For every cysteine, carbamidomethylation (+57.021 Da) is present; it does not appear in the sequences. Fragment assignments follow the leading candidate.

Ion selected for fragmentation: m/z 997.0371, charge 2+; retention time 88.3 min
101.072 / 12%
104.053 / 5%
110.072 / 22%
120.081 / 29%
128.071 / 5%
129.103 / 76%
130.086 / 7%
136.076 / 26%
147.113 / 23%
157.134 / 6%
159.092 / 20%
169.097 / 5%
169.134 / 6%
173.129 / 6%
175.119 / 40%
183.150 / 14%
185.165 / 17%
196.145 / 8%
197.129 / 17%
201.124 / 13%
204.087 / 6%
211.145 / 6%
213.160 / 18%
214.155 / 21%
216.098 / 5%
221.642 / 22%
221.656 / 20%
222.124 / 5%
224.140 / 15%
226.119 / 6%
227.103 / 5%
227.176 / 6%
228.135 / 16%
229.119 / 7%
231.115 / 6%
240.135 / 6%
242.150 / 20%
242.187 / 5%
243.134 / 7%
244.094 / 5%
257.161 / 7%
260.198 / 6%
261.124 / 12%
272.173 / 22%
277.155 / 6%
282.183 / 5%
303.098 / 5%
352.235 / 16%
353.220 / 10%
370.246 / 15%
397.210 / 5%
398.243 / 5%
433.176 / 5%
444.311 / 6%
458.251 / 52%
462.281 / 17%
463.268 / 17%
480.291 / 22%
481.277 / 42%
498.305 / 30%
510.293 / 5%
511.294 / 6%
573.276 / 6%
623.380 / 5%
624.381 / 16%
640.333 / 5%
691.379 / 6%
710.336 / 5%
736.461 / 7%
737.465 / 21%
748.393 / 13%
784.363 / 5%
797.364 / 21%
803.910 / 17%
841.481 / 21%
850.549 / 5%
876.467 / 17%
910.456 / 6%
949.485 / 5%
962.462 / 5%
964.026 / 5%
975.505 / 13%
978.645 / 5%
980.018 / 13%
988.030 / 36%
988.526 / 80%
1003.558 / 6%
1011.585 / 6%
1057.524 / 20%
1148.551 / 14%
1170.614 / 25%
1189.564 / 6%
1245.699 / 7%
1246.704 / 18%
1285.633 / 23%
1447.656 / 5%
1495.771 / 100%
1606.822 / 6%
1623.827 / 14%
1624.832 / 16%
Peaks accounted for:
175.119: y1
272.173: y2
458.251: y3
573.276: y4
710.336: y5
797.364: y6
910.456: y7
1057.524: y8
1170.614: y9
1285.633: y10
1495.771: y12
748.393: y12^2
1623.827: y13
876.467: y14^2
242.150: b2
370.246: b3
498.305: b4
803.910: y13-17^2
224.140: b2-18
352.235: b3-18
353.220: b3-17
480.291: b4-18
481.277: b4-17
101.072: a1
214.155: a2
988.030: prec-18^2
988.526: prec-17^2
173.129: internal LS-28
183.150: internal PI-28
201.124: internal LS
211.145: internal PI
226.119: internal QP
229.119: internal ID
242.187: internal LK
257.161: internal KQ
110.072: immonium H
120.081: immonium F
159.092: immonium W
1624.832: y13 iso1
Best match: QLKQPIDIFLSHDWPR
Match probability: 99%
Modifications: none; Elemental formula: C93H141N25O24; Matched intensity: 57%; Order taken from the database: Q1-L2, P5-I6

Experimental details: Species sampled: Homo sapiens. Conditions of this sample: material: bladder tissue; method: LC-MS/MS, Q Exactive HF. Proteolysis: trypsin. Ions fragmented via HCD.